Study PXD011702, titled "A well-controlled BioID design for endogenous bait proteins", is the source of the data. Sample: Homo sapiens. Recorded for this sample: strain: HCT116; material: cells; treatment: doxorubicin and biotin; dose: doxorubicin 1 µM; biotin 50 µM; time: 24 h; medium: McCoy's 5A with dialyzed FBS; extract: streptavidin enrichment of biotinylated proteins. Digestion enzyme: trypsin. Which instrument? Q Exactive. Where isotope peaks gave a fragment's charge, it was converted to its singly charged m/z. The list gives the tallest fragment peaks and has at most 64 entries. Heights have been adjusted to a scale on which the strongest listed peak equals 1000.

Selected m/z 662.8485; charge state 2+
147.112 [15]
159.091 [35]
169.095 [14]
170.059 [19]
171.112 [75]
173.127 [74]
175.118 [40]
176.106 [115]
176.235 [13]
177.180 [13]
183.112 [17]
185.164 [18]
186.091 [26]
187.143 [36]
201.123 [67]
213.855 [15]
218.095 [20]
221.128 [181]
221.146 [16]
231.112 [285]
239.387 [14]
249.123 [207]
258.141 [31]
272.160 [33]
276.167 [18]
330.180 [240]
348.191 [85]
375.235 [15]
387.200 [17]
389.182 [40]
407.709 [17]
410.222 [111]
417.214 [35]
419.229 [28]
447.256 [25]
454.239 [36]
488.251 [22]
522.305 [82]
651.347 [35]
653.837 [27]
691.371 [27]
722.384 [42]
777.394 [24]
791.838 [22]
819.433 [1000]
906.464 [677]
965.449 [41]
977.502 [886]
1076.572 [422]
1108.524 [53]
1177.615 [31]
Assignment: FTVASPAEFVTR (0.99)
Modified residues: none
Monoisotopic mass: 1323.6823 Da
Precursor error: +0.1 ppm
Bond coverage: 11 of 11
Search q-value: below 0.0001
Neutral mass: 1323.682 Da
Peptide ends: one end was not made by the enzyme
Order not fixed by the main ion series: none
Marked peaks:
147.112 [15] (n/a)
159.091 [35] (n/a)
169.095 [14] (PA internal)
170.059 [19] (n/a)
171.112 [75] (VA internal)
173.127 [74] (TV-CO internal)
175.118 [40] (y1)
176.106 [115] (n/a)
176.235 [13] (n/a)
177.180 [13] (n/a)
183.112 [17] (TV-H2O internal)
185.164 [18] (n/a)
186.091 [26] (n/a)
187.143 [36] (n/a)
201.123 [67] (TV internal)
213.855 [15] (n/a)
218.095 [20] (n/a)
221.128 [181] (a2)
221.146 [16] (n/a)
231.112 [285] (b2-H2O)
239.387 [14] (n/a)
249.123 [207] (b2)
258.141 [31] (n/a)
272.160 [33] (TVA internal)
276.167 [18] (y2)
330.180 [240] (b3-H2O)
348.191 [85] (b3)
375.235 [15] (y3)
387.200 [17] (n/a)
389.182 [40] (n/a)
407.709 [17] (n/a)
410.222 [111] (y7++)
417.214 [35] (n/a)
419.229 [28] (b4)
447.256 [25] (n/a)
454.239 [36] (n/a)
488.251 [22] (b5-H2O)
522.305 [82] (y4)
651.347 [35] (y5)
653.837 [27] (precursor-H2O++)
691.371 [27] (n/a)
722.384 [42] (y6)
777.394 [24] (n/a)
791.838 [22] (n/a)
819.433 [1000] (y7)
906.464 [677] (y8)
965.449 [41] (n/a)
977.502 [886] (y9)
1076.572 [422] (y10)
1108.524 [53] (n/a)
1177.615 [31] (y11)